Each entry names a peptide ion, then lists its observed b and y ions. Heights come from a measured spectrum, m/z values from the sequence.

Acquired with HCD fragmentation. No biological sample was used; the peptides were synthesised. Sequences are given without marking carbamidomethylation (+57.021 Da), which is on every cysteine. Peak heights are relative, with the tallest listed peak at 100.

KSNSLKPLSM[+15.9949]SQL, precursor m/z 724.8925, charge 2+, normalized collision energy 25
530.2933	40% b5
595.3159	80% b11^2
658.3882	100% b6
659.3452	100% b12^2
791.3968	80% y7
1119.6078	20% y10
1320.6827	20% y12

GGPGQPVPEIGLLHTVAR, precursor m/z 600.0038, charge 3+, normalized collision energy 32
175.1190	3% y1
212.1030	4% b3
246.1561	2% y2
269.1244	9% b4
292.1692	3% y5^2
345.2245	2% y3
348.7112	2% y6^2
397.1830	10% b5
433.7640	3% y8^2
446.2722	7% y4
490.3060	9% y9^2
554.8273	2% y10^2
583.3311	14% y5
593.3042	2% b7
603.3537	100% y11^2
652.8879	5% y12^2
696.4152	10% y6
701.4142	11% y13^2
809.4992	4% y7
866.5207	16% y8
979.6047	9% y9
1108.6473	3% y10
1205.7001	22% y11

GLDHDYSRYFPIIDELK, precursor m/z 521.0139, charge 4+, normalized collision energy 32
147.1128	7% y1
171.1128	2% b2
260.1969	14% y2
309.1789	3% y5^2
389.2395	5% y3
414.2473	1% y7^2
423.1987	2% b4
472.7147	9% b8^2
504.2664	28% y4
538.2256	2% b5
554.2463	36% b9^2
617.3505	47% y5
627.7805	100% b10^2
637.6476	1% y15^3
676.3069	21% b11^2
730.4345	4% y6
732.8489	10% b12^2
1107.4854	1% b9
1254.5538	2% b10

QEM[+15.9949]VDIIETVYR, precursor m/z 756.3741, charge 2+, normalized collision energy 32
175.1190	18% y1
258.1085	19% b2
338.1823	15% y2
405.1439	15% b3
437.2507	10% y3
504.2122	2% b4
538.2984	32% y4
619.2392	2% b5
667.3409	56% y5
732.3232	1% b6
780.4250	89% y6
893.5091	60% y7
1008.5360	100% y8
1107.6045	44% y9
1254.6399	14% y10
1383.6825	1% y11

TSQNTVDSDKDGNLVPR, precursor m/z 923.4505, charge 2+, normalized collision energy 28
175.1190	7% y1
189.0870	2% b2
272.1717	100% y2
317.1456	2% b3
371.2401	23% y3
431.1885	19% b4
484.3242	11% y4
532.2361	21% b5
550.7884	2% y10^2
598.3671	2% y5
608.3018	2% y11^2
631.3046	14% b6
655.3886	60% y6
657.8361	7% y12^2
708.3599	19% y13^2
746.3315	22% b7
765.3813	44% y14^2
770.4155	27% y7
829.4106	52% y15^2
833.3635	2% b8
872.9266	26% y16^2
898.5105	40% y8
948.3905	10% b9
1013.5374	21% y9
1076.4855	2% b10
1100.5695	58% y10
1191.5125	26% b11
1215.5964	93% y11
1314.6648	38% y12
1362.5768	2% b13
1415.7125	16% y13
1475.6609	7% b14
1529.7554	11% y14
1574.7292	22% b15

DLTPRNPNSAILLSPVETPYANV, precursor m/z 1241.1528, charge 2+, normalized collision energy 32
229.1183	3% b2
232.1292	5% y2
303.1663	7% y3
330.1660	3% b3
427.2187	16% b4
466.2296	3% y4
563.2824	100% y5
583.3198	4% b5
590.3094	6% b11^2
646.8515	6% b12^2
664.3301	24% y6
697.3628	8% b6
703.3936	2% b13^2
746.9095	2% b14^2
793.3727	2% y7
795.4359	2% b15^2
908.4584	4% b8
909.4915	1% b17^2
989.4938	17% y9
995.4905	3% b9
1066.5276	7% b10
1076.5259	12% y10
1179.6117	17% b11
1292.6957	10% b12
1405.7798	21% b13
1492.8118	11% b14

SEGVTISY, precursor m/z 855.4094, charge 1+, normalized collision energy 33
182.0812	7% y1
217.0819	43% b2
269.1132	60% y2
274.1034	100% b3
373.1718	28% b4
382.1973	4% y3
474.2195	38% b5
483.2449	5% y4
587.3035	8% b6
674.3356	4% b7

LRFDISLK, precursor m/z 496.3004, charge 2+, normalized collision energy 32
147.1128	84% y1
260.1969	24% y2
270.1924	6% b2
347.2289	13% y3
366.7056	13% b6^2
439.7584	10% y7^2
460.3130	30% y4
532.2878	82% b4
645.3719	35% b5
722.4083	10% y6
732.4039	100% b6
845.4880	56% b7

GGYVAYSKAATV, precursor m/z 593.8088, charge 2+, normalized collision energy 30
118.0863	13% y1
219.1339	25% y2
278.1135	100% b3
377.1819	27% b4
448.2191	19% b5
449.2269	5% b9^2
489.3031	13% y5
576.3351	65% y6
611.2824	5% b6
739.3985	54% y7
810.4356	77% y8
897.4465	7% b9
909.5040	13% y9
968.4836	17% b10

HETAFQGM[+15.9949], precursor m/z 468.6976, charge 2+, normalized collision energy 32
166.0532	100% y1
223.0747	100% y2
267.1088	85% b2
293.6346	6% b5^2
351.1333	5% y3
368.1565	25% b3
439.1936	66% b4
586.2620	58% b5
714.3206	20% b6
771.3420	17% b7

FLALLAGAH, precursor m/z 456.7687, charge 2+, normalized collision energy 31
156.0768	88% y1
227.1139	21% y2
261.1598	72% b2
284.1353	38% y3
332.1969	28% b3
355.1725	52% y4
468.2565	49% y5
581.3406	29% y6
652.3777	100% y7

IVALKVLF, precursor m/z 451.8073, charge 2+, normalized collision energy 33
166.0863	27% y1
213.1598	93% b2
279.1703	10% y2
284.1969	29% b3
378.2387	2% y3
397.2809	9% b4
506.3337	37% y4
525.3759	100% b5
619.4178	22% y5
624.4443	38% b6
690.4549	63% y6
737.5284	3% b7
789.5233	15% y7

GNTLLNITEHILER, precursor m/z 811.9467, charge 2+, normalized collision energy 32
172.0717	16% b2
175.1190	15% y1
273.1194	72% b3
304.1616	9% y2
386.2034	25% b4
417.2456	22% y3
449.2431	2% y7^2
499.2875	8% b5
505.7851	3% y8^2
530.3297	13% y4
562.8066	11% y9^2
613.3304	3% b6
619.3486	17% y10^2
667.3886	36% y5
675.8906	8% y11^2
726.4145	10% b7
783.4359	1% y13^2
796.4312	21% y6
897.4789	94% y7
1010.5629	40% y8
1093.5636	3% b10
1124.6058	100% y9
1206.6477	3% b11
1237.6899	63% y10
1319.7318	1% b12
1350.7739	9% y11
1448.7744	1% b13
1451.8217	2% y12